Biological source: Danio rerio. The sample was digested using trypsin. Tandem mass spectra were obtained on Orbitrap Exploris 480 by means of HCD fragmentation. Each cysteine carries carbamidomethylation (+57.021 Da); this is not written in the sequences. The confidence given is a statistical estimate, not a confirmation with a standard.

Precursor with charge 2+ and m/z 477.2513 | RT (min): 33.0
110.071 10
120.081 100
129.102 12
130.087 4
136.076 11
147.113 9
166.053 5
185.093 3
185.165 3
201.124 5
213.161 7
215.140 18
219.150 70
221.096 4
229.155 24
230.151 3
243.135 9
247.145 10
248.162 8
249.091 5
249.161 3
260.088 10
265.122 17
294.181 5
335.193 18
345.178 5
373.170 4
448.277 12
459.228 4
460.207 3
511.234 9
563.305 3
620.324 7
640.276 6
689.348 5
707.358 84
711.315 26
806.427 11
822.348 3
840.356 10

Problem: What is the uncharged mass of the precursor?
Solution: 952.488 Da, i.e. (m/z − 1.00728) × 2.

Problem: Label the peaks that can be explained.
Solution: 147.113 y1 +K; 248.162 y2 +T; 335.193 y3 +S; 448.277 y4 +I; 563.305 y5 +D; 620.324 y6 +G; 707.358 y7 +S; 806.427 y8 +V; 247.145 b2 +FV; 129.102 y1-H2O; 130.087 y1-NH3; 230.151 y2-H2O; 689.348 y7-H2O; 345.178 y7-H2O²⁺; 219.150 a2; 201.124 internal-IS; 260.088 internal-SGD; 373.170 internal-SGDI; 120.081 immonium F

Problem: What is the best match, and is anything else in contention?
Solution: FVSGDISTK, probability 0.99
Looks chimeric with: LEAEGCFK (2+), giving 243.135 b2; 294.181 y2; 511.234 y4; 640.276 y5; 711.315 y6; 840.356 y7